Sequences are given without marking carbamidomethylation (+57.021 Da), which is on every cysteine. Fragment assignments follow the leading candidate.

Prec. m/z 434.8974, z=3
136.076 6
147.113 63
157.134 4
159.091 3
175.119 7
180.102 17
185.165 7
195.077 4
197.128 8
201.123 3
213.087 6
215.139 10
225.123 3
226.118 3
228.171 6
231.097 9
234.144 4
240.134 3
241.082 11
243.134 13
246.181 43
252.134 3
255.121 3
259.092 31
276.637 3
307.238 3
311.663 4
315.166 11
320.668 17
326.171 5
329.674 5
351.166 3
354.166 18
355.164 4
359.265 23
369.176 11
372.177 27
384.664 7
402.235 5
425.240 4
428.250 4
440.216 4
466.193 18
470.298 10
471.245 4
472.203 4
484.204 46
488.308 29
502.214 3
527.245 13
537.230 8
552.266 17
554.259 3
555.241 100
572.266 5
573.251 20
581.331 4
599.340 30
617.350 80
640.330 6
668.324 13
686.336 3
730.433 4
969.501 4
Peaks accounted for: 147.11 is y1 | 246.18 is y2 | 359.27 is y3 | 488.31 is y4 | 617.35 is y5 | 730.43 is y6 | 259.09 is b2 | 502.21 is b4 | 573.25 is b5 | 686.34 is b6 | 228.17 is y2-H2O | 470.30 is y4-H2O | 599.34 is y5-H2O | 241.08 is b2-H2O | 369.18 is b3-H2O | 484.20 is b4-H2O | 555.24 is b5-H2O | 668.32 is b6-H2O | 231.10 is a2 | 215.14 is IE-CO internal | 225.12 is IE-H2O internal | 243.13 is IE internal | 315.17 is KDA internal | 354.17 is IEE-H2O internal | 372.18 is IEE internal | 428.25 is KDAI internal | 471.25 is EELV internal
Possible identities:
1) EEKDAIEELVK | 0.99
Formula: C56H95N13O22
Calculated monoisotopic mass: 1301.6715 Da
Mass error: -0.8 ppm
Share of listed intensity explained: 73%
Backbone bonds with an ion: 8 of 10
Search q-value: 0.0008
Protein: Double-strand break repair protein MRE11 (MRE11, P49959)
Protein's organism: Homo sapiens
Observed mass: 1301.670 Da

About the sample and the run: Organism(s): Homo sapiens. Recorded for this sample: material: purified recombinant MRN complex with ATM and DNA; strain: Expi293F (expression host); treatment: BS3 crosslinking with 80 bp dsDNA, ATP and ATM; extract: in-gel trypsin digest. Digestion protease: trypsin. Acquisition was done on Orbitrap Exploris 480. Note that fragments of known charge are reported as if singly charged.